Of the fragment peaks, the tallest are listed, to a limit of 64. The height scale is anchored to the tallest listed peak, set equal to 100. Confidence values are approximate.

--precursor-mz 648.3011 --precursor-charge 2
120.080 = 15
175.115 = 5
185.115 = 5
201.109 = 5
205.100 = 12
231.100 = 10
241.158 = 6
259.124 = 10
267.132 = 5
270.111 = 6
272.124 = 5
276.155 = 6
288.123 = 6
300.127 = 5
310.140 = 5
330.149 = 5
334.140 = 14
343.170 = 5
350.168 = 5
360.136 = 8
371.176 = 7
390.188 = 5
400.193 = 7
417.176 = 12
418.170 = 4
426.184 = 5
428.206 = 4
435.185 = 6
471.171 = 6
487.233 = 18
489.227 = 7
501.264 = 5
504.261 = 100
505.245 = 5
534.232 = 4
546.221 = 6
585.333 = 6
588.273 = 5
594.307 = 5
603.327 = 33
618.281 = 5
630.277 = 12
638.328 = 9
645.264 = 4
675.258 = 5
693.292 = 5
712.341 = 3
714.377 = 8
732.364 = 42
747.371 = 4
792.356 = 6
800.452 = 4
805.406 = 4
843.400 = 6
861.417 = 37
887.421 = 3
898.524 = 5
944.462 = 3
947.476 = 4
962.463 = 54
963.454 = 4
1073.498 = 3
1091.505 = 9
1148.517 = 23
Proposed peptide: FGETEEVPMTR
How sure: high, 99%
Close rivals: none
Modified residues: none; Formula: C55H86N14O20S; Precursor error: +1.0 ppm; Share of listed intensity explained: 65%; Observed mass: 1294.588 Da
Peaks accounted for: 504.261 [y4], 962.463 [y8], 732.364 [y6], 861.417 [y7], 603.327 [y5], 1148.517 [y10], 487.233 [y4-NH3], 120.080 [immonium F], 334.140 [b3], 205.100 [b2], 417.176 [b4-H2O], 231.100 [internal ET], 1091.505 [y9], 843.400 [y7-H2O], 792.356 [b7], 546.221 [b5-H2O], 435.185 [b4], 330.149 [internal PMT], 390.188 [y3-NH3], 675.258 [b6-H2O], 1073.498 [y9-H2O], 944.462 [y8-H2O]

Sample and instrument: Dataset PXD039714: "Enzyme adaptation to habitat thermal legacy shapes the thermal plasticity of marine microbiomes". Experimental condition: organism: marine sediment microbial community; material: marine sediment proteome. Proteolysis was carried out with trypsin. The data come from TripleTOF 5600.